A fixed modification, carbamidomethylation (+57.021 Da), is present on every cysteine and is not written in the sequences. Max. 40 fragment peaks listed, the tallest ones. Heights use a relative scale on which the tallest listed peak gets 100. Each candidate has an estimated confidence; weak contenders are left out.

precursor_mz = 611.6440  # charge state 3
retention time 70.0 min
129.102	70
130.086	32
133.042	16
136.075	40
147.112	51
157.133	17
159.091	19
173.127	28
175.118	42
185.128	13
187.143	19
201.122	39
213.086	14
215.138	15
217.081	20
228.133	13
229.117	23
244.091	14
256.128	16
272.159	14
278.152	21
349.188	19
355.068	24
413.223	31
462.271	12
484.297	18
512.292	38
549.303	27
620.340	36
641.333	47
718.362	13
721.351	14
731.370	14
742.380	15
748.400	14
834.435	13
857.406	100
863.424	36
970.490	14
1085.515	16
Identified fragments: 129.102 (y1-H2O+), 130.086 (y1-NH3+), 147.112 (y1+), 157.133 (LA-CO internal), 173.127 (SL-CO internal), 185.128 (LA internal), 201.122 (SL internal), 217.081 (TD internal), 228.133 (QV internal), 229.117 (VE internal), 244.091 (DQ internal), 272.159 (ASL internal), 278.152 (y2+), 349.188 (y3+), 413.223 (b3+), 462.271 (y4+), 484.297 (a4+), 512.292 (b4+), 549.303 (y5+), 620.340 (y6+), 641.333 (b5+), 731.370 (y7-NH3+), 742.380 (b6+), 748.400 (y7+), 857.406 (b7+), 863.424 (y8+), 970.490 (b8+), 1085.515 (b9+)
Call: RQQVETDLDQASLAMK (0.99)
Modifications: none; Chemical formula: C75H129N23O28S; Calculated mass: 1831.9098 Da; Share of listed intensity explained: 76%; Backbone bonds with an ion: 13 of 15; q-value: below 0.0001; Species: Sparus aurata; Measured neutral mass: 1831.910 Da; Stretches of unproven order: R1-Q3

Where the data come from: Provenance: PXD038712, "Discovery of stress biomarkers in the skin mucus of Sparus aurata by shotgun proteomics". Derived from Sparus aurata. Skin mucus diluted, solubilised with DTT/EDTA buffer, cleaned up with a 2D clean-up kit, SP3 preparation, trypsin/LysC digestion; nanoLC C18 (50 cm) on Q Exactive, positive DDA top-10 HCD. Recorded for this sample: material: skin mucus; treatment: repeated net-handling. The peptides result from digestion with trypsin. MS/MS acquired on Q Exactive.